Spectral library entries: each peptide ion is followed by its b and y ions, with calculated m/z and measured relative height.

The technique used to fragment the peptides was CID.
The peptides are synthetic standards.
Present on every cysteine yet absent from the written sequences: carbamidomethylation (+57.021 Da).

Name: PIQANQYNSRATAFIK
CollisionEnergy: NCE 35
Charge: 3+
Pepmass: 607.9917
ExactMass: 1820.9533
MZ: [211.144, 260.197, 290.179, 325.697, 339.203, 403.748, 407.265, 410.240, 447.264, 478.302, 504.285, 524.283, 579.350, 585.817, 586.794, 622.313, 649.846, 650.387, 652.341, 672.836, 706.868, 708.355, 742.386, 781.889, 806.416, 806.488, 815.405, 838.431, 862.958, 893.520, 929.448, 1007.563, 1016.480, 1170.627, 1172.581, 1243.618, 1298.685, 1415.703, 1562.771]
RelativeIntensity: [4, 1, 1, 1, 4, 1, 1, 1, 1, 1, 2, 1, 2, 5, 1, 1, 3, 3, 1, 1, 11, 4, 34, 5, 100, 100, 1, 1, 11, 1, 1, 1, 1, 1, 1, 1, 1, 1, 1]
assignment: ["b2", "y2", "y5++", "y6++", "b3", "y7++", "y3", "b4", "y8++", "y4", "y9++", "b5", "y5", "y10++", "b10++", "b11++", "y11++", "y6", "b6", "b12++", "y12++", "b13++", "y13++", "b14++", "y14++", "y7", "b7", "b15++", "y15++", "y8", "b8", "y9", "b9", "y10", "b10", "b11", "y11", "b13", "b14"]

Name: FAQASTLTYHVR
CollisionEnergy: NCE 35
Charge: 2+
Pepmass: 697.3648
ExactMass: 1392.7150
MZ: [219.113, 274.187, 347.171, 411.246, 418.208, 445.248, 505.241, 524.283, 574.310, 588.312, 606.288, 610.309, 623.831, 675.357, 719.372, 788.441, 820.420, 889.489, 976.521, 983.483, 1047.558, 1120.542, 1175.617, 1219.611, 1246.654]
RelativeIntensity: [5, 10, 25, 32, 20, 1, 7, 5, 51, 64, 7, 1, 24, 85, 5, 53, 8, 64, 100, 3, 68, 14, 8, 15, 1]
assignment: ["b2", "y2", "b3", "y3", "b4", "y7++", "b5", "y9++", "y4", "y10++", "b6", "b11++", "y11++", "y5", "b7", "y6", "b8", "y7", "y8", "b9", "y9", "b10", "y10", "b11", "y11"]

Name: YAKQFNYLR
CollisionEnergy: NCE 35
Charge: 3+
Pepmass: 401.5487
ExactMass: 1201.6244
MZ: [144.605, 175.119, 182.105, 226.137, 235.108, 246.134, 283.158, 288.203, 319.668, 356.692, 363.203, 376.690, 451.266, 458.222, 484.769, 491.261, 514.764, 520.288, 565.309, 638.330, 712.378, 752.373, 840.436, 915.436]
RelativeIntensity: [1, 100, 1, 3, 10, 1, 2, 13, 2, 7, 2, 7, 22, 3, 33, 3, 2, 38, 5, 2, 1, 1, 2, 1]
assignment: ["y2++", "y1", "b3++", "y3++", "b2", "b4++", "y4++", "y2", "b5++", "y5++", "b3", "b6++", "y3", "b7++", "y7++", "b4", "b8++", "y8++", "y4", "b5", "y5", "b6", "y6", "b7"]

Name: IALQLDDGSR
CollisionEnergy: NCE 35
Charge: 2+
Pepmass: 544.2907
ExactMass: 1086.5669
MZ: [175.119, 185.128, 262.151, 275.117, 298.213, 319.172, 331.659, 395.688, 426.271, 434.199, 452.230, 487.749, 539.355, 549.226, 654.382, 662.310, 769.409, 790.369, 826.430, 903.453, 913.463, 974.490]
RelativeIntensity: [3, 17, 2, 1, 15, 22, 1, 4, 32, 19, 100, 6, 1, 8, 7, 85, 7, 57, 1, 42, 1, 10]
assignment: ["y1", "b2", "y2", "y5++", "b3", "y3", "y6++", "y7++", "b4", "y4", "y8++", "y9++", "b5", "y5", "b6", "y6", "b7", "y7", "b8", "y8", "b9", "y9"]

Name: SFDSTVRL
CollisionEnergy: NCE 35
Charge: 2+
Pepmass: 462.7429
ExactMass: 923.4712
MZ: [132.102, 235.108, 288.179, 288.203, 345.693, 350.135, 387.271, 397.196, 419.227, 437.167, 488.319, 538.214, 575.351, 637.283, 690.378, 793.384, 837.446]
RelativeIntensity: [1, 19, 5, 5, 1, 11, 19, 100, 2, 5, 6, 2, 13, 1, 48, 11, 1]
assignment: ["y1", "b2", "y5++", "y2", "y6++", "b3", "y3", "b7++", "y7++", "b4", "y4", "b5", "y5", "b6", "y6", "b7", "y7"]

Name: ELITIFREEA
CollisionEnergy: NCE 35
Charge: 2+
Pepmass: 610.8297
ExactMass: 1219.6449
MZ: [219.098, 243.134, 326.158, 348.140, 356.218, 382.701, 433.224, 437.263, 457.266, 489.766, 501.785, 504.241, 546.308, 566.306, 570.350, 651.310, 717.418, 764.394, 865.441, 873.519, 978.525, 1002.562, 1091.609, 1131.604]
RelativeIntensity: [1, 12, 1, 2, 9, 1, 3, 1, 8, 8, 1, 21, 1, 46, 13, 100, 3, 22, 47, 6, 13, 5, 1, 1]
assignment: ["y2", "b2", "y5++", "y3", "b3", "y6++", "y7++", "b7++", "b4", "y8++", "b8++", "y4", "y9++", "b9++", "b5", "y5", "b6", "y6", "y7", "b7", "y8", "b8", "y9", "b9"]

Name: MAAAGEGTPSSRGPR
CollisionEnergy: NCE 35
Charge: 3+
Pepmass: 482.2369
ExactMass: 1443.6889
MZ: [165.100, 175.119, 203.085, 243.151, 272.172, 274.122, 286.667, 329.193, 345.159, 378.709, 402.181, 429.233, 457.744, 522.265, 531.223, 550.776, 572.326, 586.294, 587.269, 588.245, 621.813, 657.331, 659.358, 689.292, 756.411, 786.345, 857.459, 873.377, 960.409, 1116.510]
RelativeIntensity: [1, 11, 16, 1, 1, 16, 1, 1, 9, 4, 2, 3, 21, 8, 3, 55, 1, 37, 20, 2, 100, 57, 1, 1, 1, 1, 1, 1, 1, 1]
assignment: ["y3++", "y1", "b2", "y4++", "y2", "b3", "y5++", "y3", "b4", "y7++", "b5", "y8++", "y9++", "y10++", "b6", "y11++", "y5", "y12++", "b13++", "b7", "y13++", "y14++", "y6", "b8", "y7", "b9", "y8", "b10", "b11", "b12"]

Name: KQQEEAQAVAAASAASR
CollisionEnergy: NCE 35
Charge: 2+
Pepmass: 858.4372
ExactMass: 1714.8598
MZ: [257.161, 262.151, 333.188, 385.219, 402.222, 404.225, 457.222, 491.257, 506.757, 514.262, 542.275, 562.294, 613.312, 633.331, 643.305, 666.331, 704.369, 714.342, 727.865, 730.360, 771.381, 794.390, 803.437, 842.400, 874.474, 913.437, 1002.533, 1012.506, 1073.570, 1083.543, 1154.580, 1202.612, 1225.617, 1312.649, 1331.655, 1383.686, 1454.723, 1459.714, 1541.755, 1587.772]
RelativeIntensity: [3, 2, 7, 4, 1, 6, 2, 24, 1, 5, 2, 30, 1, 45, 98, 1, 100, 14, 1, 2, 1, 12, 59, 17, 66, 17, 50, 33, 83, 18, 14, 37, 14, 3, 27, 3, 11, 34, 2, 6]
assignment: ["b2", "y2", "y3", "b3", "y9++", "y4", "b8++", "y5", "b9++", "b4", "b10++", "y6", "b12++", "y7", "b5", "y14++", "y8", "b6", "b15++", "y15++", "b16++", "y16++", "y9", "b7", "y10", "b8", "y11", "b9", "y12", "b10", "b11", "y13", "b12", "b13", "y14", "b14", "b15", "y15", "b16", "y16"]

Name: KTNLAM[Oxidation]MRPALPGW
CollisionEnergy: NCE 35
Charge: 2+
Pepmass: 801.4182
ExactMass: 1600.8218
MZ: [230.150, 262.119, 344.193, 359.171, 398.727, 457.277, 464.247, 472.255, 528.314, 530.276, 537.765, 543.293, 565.794, 573.283, 622.336, 640.345, 670.862, 675.349, 686.847, 699.373, 737.371, 796.446, 806.390, 927.487, 962.491, 1059.544, 1074.522, 1130.581, 1145.559, 1243.665, 1258.644, 1340.718, 1372.686, 1397.739, 1473.734]
RelativeIntensity: [1, 5, 2, 70, 1, 4, 1, 6, 9, 16, 1, 2, 3, 2, 31, 18, 17, 5, 4, 98, 12, 4, 1, 19, 25, 2, 31, 10, 32, 100, 7, 1, 13, 4, 14]
assignment: ["b2", "y2", "b3", "y3", "y7++", "b4", "y8++", "y4", "b5", "b9++", "y9++", "y5", "b10++", "y10++", "b11++", "y6", "b12++", "b6", "y12++", "b13++", "y13++", "y7", "b7", "y8", "b8", "b9", "y9", "b10", "y10", "b11", "y11", "b12", "y12", "b13", "y13"]

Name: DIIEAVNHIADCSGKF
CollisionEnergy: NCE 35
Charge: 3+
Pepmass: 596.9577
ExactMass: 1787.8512
MZ: [229.118, 294.181, 299.636, 342.202, 351.203, 357.150, 392.668, 438.235, 446.730, 449.210, 471.245, 503.272, 517.740, 538.790, 542.282, 574.761, 624.296, 641.350, 659.814, 713.292, 719.835, 724.335, 748.346, 755.393, 780.877, 784.329, 812.393, 892.452, 897.413, 1005.536, 1076.573, 1191.600, 1351.631, 1438.663, 1495.685]
RelativeIntensity: [7, 1, 1, 4, 1, 1, 1, 1, 3, 1, 2, 3, 2, 6, 4, 5, 7, 1, 11, 5, 1, 34, 1, 3, 100, 3, 7, 2, 1, 1, 1, 1, 1, 1, 1]
assignment: ["b2", "y2", "y5++", "b3", "y3", "y6++", "y7++", "y4", "b8++", "y8++", "b4", "b9++", "y9++", "b10++", "b5", "y10++", "y11++", "b6", "y12++", "y6", "b13++", "y13++", "b14++", "b7", "y14++", "y7", "b15++", "b8", "y8", "b9", "b10", "b11", "b12", "b13", "b14"]

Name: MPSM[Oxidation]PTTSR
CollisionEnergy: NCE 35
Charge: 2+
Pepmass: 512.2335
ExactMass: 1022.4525
MZ: [175.119, 229.101, 232.627, 262.151, 281.153, 316.133, 354.671, 363.199, 398.187, 446.713, 463.168, 464.246, 561.299, 661.268, 708.334, 762.316, 795.367, 849.348, 892.419]
RelativeIntensity: [2, 5, 1, 2, 4, 4, 2, 2, 7, 100, 21, 6, 85, 1, 8, 1, 27, 2, 24]
assignment: ["y1", "b2", "y4++", "y2", "y5++", "b3", "y6++", "y3", "y7++", "y8++", "b4", "y4", "y5", "b6", "y6", "b7", "y7", "b8", "y8"]

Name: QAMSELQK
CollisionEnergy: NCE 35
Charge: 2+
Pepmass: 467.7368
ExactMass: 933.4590
MZ: [147.113, 200.103, 259.153, 275.171, 302.669, 331.143, 368.189, 388.255, 403.707, 418.175, 517.298, 547.218, 604.330, 660.302, 735.371, 788.361, 806.408]
RelativeIntensity: [39, 11, 1, 15, 1, 7, 49, 47, 3, 2, 56, 2, 100, 5, 41, 5, 2]
assignment: ["y1", "b2", "y4++", "y2", "y5++", "b3", "y6++", "y3", "y7++", "b4", "y4", "b5", "y5", "b6", "y6", "b7", "y7"]